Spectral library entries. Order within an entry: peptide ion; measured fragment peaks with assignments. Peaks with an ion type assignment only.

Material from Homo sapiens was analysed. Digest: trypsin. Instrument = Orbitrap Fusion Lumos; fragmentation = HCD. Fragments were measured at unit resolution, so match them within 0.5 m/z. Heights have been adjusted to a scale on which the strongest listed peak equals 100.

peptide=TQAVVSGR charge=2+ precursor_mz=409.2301
<pre>
#1 589.27|25% <y6 isotope>
#2 588.37|97% <y6>
#3 517.32|32% <y5>
#4 418.27|58% <y4>
#5 319.17|40% <y3>
#6 301.09|23% <b3>
#7 230.15|52% <b2>
#8 215.09|27% <y2-NH3>
#9 175.13|100% <y1>
#10 158.10|52% <y1-NH3>
</pre>
How sure: probable

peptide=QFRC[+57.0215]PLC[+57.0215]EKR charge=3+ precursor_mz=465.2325
<pre>
#1 802.45|30% <y6 or b6>
#2 689.33|100% <b5>
#3 432.19|47% <y3 or b3>
#4 392.95|10% <b6-H2O^2+ or y6-H2O^2+>
#5 345.22|44% <b5^2+>
#6 303.16|45% <y2>
#7 276.21|11% <b2>
#8 258.20|14% <b2-H2O>
#9 175.14|29% <y1>
</pre>
How sure: secure